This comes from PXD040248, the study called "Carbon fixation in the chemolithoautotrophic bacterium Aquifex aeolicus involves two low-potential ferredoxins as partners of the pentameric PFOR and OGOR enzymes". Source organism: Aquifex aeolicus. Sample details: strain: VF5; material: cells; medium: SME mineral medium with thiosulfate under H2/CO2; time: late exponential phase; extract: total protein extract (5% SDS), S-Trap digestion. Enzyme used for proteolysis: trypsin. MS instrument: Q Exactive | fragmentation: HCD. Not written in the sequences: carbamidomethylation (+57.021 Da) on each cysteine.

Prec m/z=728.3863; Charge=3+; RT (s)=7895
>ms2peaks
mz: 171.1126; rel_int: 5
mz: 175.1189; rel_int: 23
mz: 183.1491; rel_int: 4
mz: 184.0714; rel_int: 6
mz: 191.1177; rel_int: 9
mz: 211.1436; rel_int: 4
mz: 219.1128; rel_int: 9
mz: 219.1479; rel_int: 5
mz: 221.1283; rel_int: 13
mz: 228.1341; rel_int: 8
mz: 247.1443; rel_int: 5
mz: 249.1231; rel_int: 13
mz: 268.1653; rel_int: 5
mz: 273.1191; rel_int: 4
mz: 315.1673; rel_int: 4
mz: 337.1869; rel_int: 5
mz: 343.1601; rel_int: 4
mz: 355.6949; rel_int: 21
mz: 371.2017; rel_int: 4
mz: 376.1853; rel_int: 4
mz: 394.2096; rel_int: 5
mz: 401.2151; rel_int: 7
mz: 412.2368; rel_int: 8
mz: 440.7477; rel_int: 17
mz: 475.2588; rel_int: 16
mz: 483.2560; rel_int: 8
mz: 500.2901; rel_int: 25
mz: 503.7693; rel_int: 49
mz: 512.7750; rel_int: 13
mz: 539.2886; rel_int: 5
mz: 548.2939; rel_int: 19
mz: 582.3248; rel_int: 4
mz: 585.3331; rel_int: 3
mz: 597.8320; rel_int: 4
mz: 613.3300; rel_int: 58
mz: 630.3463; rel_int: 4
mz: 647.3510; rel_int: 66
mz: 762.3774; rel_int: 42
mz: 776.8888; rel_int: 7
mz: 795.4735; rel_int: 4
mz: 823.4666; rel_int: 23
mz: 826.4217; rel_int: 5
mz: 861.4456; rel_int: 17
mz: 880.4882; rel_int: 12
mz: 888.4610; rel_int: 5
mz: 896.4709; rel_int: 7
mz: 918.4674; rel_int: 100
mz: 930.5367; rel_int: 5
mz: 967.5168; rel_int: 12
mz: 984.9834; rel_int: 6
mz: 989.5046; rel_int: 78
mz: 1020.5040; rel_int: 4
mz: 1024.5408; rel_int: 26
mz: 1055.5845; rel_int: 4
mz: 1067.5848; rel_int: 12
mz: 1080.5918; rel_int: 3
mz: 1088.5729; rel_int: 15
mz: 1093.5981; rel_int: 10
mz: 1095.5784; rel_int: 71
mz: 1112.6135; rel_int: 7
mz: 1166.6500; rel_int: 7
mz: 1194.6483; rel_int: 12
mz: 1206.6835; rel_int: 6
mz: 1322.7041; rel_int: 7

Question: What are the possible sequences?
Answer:
#1 RVDELPLGSGAVAGVDFPLDR | confident, 99%

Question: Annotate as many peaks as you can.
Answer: y8 (918.4674), y9 (989.5046), b11 (1095.5784), y5 (647.3510), b5 (613.3300), b10-H2O²⁺ (503.7693), y6 (762.3774), b10 (1024.5408), y1 (175.1189), b7 (823.4666), b6²⁺ (355.6949), b11²⁺ (548.2939), b8²⁺ (440.7477), y7 (861.4456), b9-H2O²⁺ (475.2588), y10 (1088.5729), b10²⁺ (512.7750), b12 (1194.6483), a11 (1067.5848), b9 (967.5168), b8 (880.4882), b7²⁺ (412.2368), y4-NH3 (483.2560), internal GAV (228.1341), b14 (1322.7041), a12 (1166.6500), b11-H2O²⁺ (539.2886), internal PLG (268.1653), internal LG (171.1126), internal LP-CO (183.1491), internal AGVD (343.1601), b3 (371.2017), a7 (795.4735), y2-NH3 (273.1191), internal LGSG (315.1673), b12²⁺ (597.8320), internal LP (211.1436), a5 (585.3331)

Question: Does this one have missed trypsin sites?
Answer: The number of missed sites is 1: after R1.

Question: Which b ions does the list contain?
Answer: b3, b5, b6, b7, b8, b9, b10, b11, b12 and b14.

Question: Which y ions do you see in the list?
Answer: y1, y5, y6, y7, y8, y9 and y10.

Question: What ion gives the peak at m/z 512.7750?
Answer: m/z 512.7750 is due to b10²⁺, that is, the first 10 residues (RVDELPLGSG), charge 2+.